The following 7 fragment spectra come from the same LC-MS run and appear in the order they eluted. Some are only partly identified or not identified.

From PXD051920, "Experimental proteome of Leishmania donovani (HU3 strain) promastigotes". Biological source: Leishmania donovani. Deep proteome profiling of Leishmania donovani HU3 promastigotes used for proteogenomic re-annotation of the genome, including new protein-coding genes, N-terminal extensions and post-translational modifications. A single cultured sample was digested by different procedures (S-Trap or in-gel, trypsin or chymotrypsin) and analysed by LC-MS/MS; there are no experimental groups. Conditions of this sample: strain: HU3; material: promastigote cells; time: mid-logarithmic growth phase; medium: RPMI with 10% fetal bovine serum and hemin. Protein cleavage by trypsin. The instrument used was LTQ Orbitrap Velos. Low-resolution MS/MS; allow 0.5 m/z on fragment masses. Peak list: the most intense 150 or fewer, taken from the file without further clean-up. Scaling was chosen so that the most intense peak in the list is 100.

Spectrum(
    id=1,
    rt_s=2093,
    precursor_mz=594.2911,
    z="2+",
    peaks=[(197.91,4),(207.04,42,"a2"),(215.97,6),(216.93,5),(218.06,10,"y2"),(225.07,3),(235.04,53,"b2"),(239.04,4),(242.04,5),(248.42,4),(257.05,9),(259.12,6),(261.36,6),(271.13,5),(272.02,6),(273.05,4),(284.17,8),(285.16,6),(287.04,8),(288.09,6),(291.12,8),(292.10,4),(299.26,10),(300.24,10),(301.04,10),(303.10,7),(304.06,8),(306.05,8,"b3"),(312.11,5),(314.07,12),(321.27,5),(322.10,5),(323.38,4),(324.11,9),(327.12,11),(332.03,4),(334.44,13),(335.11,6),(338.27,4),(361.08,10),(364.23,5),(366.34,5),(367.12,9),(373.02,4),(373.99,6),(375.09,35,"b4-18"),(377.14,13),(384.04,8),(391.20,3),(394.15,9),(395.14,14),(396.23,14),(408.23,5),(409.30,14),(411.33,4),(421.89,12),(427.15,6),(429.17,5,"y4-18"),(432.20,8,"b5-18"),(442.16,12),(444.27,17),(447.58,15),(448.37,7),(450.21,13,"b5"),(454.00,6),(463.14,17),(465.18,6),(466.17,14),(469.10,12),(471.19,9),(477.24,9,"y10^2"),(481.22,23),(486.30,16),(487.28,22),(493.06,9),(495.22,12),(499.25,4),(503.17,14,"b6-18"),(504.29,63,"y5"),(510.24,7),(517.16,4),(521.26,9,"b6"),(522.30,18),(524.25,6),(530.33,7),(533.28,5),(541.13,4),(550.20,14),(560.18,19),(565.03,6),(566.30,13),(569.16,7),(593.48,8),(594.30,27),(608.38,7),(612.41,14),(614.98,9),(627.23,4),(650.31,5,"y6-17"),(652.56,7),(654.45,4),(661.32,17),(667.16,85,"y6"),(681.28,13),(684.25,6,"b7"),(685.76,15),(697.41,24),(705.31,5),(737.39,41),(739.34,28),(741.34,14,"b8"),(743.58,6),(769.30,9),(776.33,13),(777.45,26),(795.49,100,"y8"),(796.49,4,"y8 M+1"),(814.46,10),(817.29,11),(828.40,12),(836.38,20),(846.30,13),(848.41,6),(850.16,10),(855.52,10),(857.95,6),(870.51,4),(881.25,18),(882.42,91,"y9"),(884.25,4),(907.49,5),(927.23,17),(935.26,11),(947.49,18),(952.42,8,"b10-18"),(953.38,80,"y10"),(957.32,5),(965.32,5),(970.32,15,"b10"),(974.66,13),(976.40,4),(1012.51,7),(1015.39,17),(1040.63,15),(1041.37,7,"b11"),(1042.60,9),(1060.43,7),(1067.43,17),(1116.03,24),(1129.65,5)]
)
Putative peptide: YAASGAYGTQAK
Estimated probability: 0.99
Other candidates: none close
Mass error: +4.9 ppm | Matched intensity: 35% | Neutral mass: 1186.568 Da | Peptide ends: one end was not made by the enzyme | Residues whose order the peaks leave open: Y1-A2, T9-Q10

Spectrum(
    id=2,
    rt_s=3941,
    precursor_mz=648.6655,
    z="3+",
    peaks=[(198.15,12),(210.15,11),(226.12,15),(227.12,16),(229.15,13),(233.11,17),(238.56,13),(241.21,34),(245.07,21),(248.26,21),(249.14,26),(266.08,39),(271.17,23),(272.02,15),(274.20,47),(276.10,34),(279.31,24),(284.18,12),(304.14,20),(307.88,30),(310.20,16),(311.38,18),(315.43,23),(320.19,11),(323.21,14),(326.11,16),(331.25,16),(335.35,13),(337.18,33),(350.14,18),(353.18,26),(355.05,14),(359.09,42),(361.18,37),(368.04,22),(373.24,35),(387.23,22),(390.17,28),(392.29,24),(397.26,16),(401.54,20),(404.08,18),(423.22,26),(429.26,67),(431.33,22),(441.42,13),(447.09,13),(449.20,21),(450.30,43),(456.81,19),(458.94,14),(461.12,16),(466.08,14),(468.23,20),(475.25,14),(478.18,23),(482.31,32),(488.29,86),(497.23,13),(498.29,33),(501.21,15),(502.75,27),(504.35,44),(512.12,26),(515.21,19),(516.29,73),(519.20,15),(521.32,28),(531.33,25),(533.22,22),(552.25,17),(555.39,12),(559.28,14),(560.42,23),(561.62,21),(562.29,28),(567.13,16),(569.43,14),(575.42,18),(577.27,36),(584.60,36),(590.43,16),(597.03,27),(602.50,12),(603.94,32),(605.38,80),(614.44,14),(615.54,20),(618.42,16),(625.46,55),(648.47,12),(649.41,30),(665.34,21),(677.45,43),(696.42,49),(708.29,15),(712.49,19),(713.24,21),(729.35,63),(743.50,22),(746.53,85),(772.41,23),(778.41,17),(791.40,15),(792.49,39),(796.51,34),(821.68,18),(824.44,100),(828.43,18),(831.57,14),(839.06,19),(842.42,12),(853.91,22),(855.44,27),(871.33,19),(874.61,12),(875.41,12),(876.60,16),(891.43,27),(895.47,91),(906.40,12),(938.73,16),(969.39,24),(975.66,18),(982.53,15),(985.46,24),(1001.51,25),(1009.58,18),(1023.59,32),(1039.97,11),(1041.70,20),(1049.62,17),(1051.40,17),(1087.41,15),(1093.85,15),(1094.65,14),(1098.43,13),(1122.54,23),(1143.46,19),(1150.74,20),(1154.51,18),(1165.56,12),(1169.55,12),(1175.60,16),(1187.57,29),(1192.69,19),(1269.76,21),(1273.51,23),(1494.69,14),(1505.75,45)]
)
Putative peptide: no reliable match
Neutral mass: 1942.975 Da

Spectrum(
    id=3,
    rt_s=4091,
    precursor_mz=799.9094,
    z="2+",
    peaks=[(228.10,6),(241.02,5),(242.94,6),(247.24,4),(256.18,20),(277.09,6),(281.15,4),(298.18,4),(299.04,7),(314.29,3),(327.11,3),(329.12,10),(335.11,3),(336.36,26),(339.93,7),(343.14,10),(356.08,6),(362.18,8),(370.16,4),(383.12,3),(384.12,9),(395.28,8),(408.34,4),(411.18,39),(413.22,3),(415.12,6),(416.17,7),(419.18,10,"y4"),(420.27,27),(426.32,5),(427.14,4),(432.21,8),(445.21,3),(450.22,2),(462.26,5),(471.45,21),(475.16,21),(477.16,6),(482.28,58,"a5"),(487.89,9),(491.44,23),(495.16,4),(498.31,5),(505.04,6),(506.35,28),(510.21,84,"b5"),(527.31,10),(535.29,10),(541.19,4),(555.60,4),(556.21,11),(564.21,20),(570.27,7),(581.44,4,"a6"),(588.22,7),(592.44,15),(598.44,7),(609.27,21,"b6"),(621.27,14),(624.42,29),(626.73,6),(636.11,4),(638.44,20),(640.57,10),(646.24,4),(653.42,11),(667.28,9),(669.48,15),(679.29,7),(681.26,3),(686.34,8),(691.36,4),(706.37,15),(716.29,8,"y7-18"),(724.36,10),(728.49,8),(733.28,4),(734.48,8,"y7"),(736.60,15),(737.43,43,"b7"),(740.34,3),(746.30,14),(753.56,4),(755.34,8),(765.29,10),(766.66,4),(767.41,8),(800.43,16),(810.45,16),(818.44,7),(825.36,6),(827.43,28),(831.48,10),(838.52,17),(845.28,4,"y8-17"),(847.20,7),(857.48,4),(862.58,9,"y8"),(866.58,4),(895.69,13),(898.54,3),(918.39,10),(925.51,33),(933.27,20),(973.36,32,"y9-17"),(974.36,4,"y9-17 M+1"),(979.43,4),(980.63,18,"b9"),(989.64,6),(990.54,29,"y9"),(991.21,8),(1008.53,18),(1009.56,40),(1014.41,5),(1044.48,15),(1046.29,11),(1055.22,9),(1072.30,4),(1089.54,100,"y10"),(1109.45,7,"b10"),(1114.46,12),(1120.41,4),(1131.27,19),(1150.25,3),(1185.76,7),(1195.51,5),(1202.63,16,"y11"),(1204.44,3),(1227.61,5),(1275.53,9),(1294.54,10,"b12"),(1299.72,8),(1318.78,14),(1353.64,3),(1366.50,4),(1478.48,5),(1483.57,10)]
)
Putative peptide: VPAELVQQN[Deamidated]EANASK
Estimated probability: 0.50
Other candidates: VPAELVQQNEAN[Deamidated]ASK, probability 0.40; VPAELVQQ[Deamidated]NEANASK, probability 0.05
The doubt is over which residue is modified.
Neutral mass: 1597.804 Da

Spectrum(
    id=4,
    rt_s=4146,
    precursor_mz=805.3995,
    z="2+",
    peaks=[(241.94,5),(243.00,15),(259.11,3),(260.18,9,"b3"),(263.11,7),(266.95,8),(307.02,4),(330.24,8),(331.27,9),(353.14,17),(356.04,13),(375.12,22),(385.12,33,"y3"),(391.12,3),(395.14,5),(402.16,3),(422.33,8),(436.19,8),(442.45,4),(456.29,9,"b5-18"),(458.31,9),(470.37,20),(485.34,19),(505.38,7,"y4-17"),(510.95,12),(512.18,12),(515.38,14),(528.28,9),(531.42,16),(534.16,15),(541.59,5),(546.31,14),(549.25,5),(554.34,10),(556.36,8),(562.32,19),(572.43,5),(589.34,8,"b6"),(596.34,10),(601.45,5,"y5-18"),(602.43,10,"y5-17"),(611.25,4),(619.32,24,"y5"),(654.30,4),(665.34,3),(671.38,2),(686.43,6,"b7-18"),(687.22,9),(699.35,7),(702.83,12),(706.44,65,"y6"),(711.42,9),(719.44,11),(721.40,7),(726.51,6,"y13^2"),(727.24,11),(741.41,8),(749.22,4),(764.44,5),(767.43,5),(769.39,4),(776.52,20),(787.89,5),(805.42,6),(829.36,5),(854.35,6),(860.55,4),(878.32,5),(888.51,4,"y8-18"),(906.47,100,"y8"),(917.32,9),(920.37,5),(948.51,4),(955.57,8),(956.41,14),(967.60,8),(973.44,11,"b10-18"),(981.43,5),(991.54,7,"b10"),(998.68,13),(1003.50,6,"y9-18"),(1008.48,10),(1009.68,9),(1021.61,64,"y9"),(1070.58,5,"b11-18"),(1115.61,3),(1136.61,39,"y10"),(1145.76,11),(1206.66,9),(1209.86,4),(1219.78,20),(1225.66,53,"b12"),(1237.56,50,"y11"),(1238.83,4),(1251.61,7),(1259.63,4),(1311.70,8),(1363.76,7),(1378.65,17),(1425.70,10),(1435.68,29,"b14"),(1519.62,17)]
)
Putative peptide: SATITDDGE[Methyl]SPHPLR
Estimated probability: 0.90
Other candidates: none close
Mass error: +6.3 ppm | Matched intensity: 44% | Neutral mass: 1608.784 Da | Residues whose order the peaks leave open: S1-A2, G8-E9, P11-H12, P13-L14

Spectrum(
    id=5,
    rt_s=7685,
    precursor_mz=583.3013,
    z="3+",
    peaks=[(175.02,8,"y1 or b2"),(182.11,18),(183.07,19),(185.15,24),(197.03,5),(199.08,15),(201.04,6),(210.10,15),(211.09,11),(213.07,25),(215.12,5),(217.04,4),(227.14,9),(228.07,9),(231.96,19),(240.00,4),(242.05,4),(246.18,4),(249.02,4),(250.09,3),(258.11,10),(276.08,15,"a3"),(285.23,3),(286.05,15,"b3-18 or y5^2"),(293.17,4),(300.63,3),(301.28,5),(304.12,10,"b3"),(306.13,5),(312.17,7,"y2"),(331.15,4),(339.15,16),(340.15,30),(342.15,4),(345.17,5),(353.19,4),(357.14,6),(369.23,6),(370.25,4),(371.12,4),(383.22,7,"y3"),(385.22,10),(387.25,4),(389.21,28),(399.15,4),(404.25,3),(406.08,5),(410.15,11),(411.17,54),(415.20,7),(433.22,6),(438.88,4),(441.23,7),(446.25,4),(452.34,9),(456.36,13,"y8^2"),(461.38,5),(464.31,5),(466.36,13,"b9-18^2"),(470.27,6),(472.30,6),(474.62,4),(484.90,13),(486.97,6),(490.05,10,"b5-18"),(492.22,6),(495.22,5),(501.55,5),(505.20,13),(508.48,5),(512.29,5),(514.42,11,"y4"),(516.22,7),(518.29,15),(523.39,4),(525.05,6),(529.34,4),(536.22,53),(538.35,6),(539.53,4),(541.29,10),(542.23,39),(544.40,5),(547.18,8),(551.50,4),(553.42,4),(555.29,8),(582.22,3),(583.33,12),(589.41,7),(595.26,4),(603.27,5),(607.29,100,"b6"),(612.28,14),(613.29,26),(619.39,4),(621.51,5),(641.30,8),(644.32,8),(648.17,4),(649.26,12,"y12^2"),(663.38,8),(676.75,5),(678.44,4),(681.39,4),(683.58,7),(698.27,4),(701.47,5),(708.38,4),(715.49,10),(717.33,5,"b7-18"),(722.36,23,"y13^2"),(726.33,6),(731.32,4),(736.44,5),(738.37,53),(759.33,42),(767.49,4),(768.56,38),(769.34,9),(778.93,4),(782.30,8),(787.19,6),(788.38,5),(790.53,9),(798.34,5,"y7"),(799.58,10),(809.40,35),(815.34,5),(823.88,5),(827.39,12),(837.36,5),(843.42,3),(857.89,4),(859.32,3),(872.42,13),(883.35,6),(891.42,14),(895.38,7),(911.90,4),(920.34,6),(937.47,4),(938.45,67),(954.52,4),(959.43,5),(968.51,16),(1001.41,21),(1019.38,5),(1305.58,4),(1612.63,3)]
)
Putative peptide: SSEFGVQTINLGMAHR at M+1
Estimated probability: 0.90
Other candidates: none close
Matched intensity: 16% | Neutral mass: 1746.882 Da (M+1 peak) | Residues whose order the peaks leave open: S1-E3, G5-V6, Q7-T8, N10-G12, H15-R16

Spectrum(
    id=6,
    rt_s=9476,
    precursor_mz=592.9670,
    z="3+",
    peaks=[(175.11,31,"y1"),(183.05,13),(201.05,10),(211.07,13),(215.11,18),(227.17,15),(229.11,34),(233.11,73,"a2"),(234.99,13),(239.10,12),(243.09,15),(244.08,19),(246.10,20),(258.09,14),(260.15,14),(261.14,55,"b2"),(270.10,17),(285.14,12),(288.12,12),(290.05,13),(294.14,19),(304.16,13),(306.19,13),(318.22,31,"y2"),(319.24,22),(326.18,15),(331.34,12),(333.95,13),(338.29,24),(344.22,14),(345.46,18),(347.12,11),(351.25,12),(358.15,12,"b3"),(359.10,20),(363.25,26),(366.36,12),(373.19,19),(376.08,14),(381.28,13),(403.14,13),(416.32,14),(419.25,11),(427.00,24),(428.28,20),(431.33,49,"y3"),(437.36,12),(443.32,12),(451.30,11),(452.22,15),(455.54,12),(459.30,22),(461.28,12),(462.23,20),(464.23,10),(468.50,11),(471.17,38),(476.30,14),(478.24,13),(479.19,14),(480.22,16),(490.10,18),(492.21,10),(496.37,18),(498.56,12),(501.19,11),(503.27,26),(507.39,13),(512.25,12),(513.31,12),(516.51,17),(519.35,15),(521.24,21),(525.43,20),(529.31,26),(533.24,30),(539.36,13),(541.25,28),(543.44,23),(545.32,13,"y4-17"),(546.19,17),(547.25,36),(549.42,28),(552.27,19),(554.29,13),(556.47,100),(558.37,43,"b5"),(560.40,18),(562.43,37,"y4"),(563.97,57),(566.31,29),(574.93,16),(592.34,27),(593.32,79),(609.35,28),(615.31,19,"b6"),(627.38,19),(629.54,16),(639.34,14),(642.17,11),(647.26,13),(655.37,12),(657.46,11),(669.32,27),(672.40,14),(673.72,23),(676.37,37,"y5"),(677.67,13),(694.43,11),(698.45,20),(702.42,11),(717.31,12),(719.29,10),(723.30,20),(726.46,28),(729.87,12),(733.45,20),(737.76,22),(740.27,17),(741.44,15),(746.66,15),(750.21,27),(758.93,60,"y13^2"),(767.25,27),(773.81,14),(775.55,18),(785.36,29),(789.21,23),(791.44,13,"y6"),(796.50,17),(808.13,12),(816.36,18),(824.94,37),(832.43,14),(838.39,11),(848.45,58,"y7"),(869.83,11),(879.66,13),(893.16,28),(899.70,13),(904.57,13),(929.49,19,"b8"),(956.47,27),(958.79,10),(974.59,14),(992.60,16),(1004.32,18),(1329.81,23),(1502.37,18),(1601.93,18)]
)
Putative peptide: FIPISGWQGDNMIE[Methyl]R
Estimated probability: 0.90
Other candidates: none close
Mass error: +7.1 ppm | Matched intensity: 18% | Neutral mass: 1775.879 Da | Residues whose order the peaks leave open: F1-I2, I4-S5, W7-Q8

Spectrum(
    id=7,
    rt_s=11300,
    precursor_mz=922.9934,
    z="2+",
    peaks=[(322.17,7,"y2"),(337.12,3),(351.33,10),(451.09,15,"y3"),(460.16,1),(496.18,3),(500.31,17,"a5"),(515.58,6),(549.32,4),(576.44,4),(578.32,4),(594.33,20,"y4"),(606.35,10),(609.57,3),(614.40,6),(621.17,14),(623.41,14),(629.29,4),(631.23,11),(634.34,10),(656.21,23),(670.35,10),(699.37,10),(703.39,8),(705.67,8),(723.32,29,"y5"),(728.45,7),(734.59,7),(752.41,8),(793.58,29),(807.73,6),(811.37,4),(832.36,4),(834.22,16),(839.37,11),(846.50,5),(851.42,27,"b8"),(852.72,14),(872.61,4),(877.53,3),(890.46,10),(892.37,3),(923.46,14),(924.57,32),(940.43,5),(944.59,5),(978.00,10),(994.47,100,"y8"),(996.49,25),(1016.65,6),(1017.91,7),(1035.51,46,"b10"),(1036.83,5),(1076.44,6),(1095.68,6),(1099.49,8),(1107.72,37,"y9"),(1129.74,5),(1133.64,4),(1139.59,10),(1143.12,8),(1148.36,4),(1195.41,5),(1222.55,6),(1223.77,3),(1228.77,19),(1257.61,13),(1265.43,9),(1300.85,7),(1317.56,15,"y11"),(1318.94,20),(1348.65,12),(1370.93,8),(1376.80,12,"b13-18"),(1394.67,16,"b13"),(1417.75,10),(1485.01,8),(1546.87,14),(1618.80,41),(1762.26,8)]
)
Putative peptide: GLEIDPLLALSEE[Methyl]EFR
Estimated probability: 0.75
Other candidates: GLEIDPLLALSE[Methyl]EEFR, probability 0.10
The doubt is over which residue is modified.
Neutral mass: 1843.972 Da